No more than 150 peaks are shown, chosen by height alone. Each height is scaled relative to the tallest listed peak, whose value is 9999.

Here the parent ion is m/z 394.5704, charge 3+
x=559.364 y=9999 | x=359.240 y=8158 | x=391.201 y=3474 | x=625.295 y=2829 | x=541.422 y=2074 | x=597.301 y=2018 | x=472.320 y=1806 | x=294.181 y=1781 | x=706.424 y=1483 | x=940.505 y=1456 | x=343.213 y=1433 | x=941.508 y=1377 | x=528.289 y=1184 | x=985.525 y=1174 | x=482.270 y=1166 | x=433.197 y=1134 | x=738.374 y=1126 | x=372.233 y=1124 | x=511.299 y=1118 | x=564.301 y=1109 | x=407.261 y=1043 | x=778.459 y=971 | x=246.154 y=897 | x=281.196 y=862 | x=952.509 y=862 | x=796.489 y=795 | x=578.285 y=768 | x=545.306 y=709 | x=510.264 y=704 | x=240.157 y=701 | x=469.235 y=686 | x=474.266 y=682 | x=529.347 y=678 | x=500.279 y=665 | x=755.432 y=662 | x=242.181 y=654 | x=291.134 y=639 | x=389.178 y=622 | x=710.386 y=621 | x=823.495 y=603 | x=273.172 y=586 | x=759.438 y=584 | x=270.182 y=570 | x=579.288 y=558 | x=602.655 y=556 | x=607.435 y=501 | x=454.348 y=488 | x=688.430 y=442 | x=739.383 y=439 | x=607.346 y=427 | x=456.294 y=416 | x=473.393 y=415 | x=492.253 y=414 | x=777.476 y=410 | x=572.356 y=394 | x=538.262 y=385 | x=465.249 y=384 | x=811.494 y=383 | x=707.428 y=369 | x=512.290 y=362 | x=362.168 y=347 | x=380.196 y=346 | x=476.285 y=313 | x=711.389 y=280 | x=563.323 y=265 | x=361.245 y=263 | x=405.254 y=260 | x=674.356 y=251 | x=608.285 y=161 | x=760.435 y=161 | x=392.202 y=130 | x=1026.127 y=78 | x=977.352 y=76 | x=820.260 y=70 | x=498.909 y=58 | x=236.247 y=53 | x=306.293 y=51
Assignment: IKYAFSLLAR
Estimated confidence: 0.99
PTMs: none | Calculated monoisotopic mass: 1180.6968 Da | Mass error: -6.3 ppm | Intensity explained: 34% | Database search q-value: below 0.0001 | Protein match: Epidermal growth factor receptor kinase substrate 8-like protein 1 (EPS8L1, Q8TE68) | Residues: 323-332 | Taxon: Homo sapiens | Observed mass: 1180.689 Da | Residues whose order the peaks leave open: I1-Y3, A9-R10
Annotated peaks:
246.154 → y2
359.240 → y3
405.254 → b3
472.320 → y4
476.285 → b4
559.364 → y5
706.424 → y6
707.428 → y6 M+1
710.386 → b6
711.389 → b6 M+1
759.438 → y7-18
760.435 → y7-18 M+1
777.476 → y7

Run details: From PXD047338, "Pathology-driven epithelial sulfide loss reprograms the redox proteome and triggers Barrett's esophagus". Biological source: Homo sapiens. Experimental condition: material: esophageal biopsy. Protease used: trypsin. These spectra were measured on timsTOF Pro 2.